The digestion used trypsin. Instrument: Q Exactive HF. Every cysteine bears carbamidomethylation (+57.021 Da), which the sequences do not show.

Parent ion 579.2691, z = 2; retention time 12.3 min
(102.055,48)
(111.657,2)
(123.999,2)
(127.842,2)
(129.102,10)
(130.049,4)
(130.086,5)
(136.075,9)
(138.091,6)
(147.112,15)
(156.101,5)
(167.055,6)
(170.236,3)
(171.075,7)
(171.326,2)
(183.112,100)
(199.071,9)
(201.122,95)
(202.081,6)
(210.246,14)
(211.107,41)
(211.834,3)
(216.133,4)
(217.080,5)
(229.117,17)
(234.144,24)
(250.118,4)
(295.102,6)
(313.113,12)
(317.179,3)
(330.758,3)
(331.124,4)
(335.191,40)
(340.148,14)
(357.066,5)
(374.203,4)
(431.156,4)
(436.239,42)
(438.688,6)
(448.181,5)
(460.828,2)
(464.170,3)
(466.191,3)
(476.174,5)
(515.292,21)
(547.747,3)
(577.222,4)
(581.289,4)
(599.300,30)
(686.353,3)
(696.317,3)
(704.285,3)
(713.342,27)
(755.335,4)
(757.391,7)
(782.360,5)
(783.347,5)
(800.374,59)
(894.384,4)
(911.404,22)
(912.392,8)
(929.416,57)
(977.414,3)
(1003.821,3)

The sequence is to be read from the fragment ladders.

Given a precursor m/z of 579.2691 and a charge of 2+, the neutral mass equals 1156.524 Da.

Take water plus a proton (19.018) as the start and read the y series from the C-terminus:
y1 147.112: +128.094 = K
y2 234.144: +87.032 = S
y3 335.191: +101.047 = T
y4 436.239: +101.048 = T
y5 599.300: +163.061 = Y
y6 713.342: +114.042 = N
y7 800.374: +87.032 = S
y8 929.416: +129.042 = E
Mass difference, last y ion to MH+: 228.11 = perhaps D + L/I, or E + V (order unknown)

Partial sequence: [228.11]ESNYTTSK.

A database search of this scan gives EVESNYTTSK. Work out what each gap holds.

228.11 = EV (calculated 228.111)
Whole peptide: calculated 1156.525 Da, measured 1156.524.

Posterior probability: 0.99
Annotated peaks:
201.122,a2+
800.374,y7+
929.416,y8+
102.055,a1+
436.239,y4+
211.107,b2-H2O+
335.191,y3+
599.300,y5+
713.342,y6+
234.144,y2+
911.404,y8-H2O+
229.117,b2+
147.112,y1+
340.148,b3-H2O+
313.113,int ESN-H2O
129.102,y1-H2O+
136.075,Y immonium
199.071,int ES-H2O
912.392,y8-NH3+
202.081,int SN
217.080,int ES
782.360,y7-H2O+
783.347,y7-NH3+
130.086,y1-NH3+
331.124,int ESN
216.133,y2-H2O+
581.289,y5-H2O+
466.191,int SNYT
696.317,y6-NH3+
704.285,b6-H2O+
317.179,y3-H2O+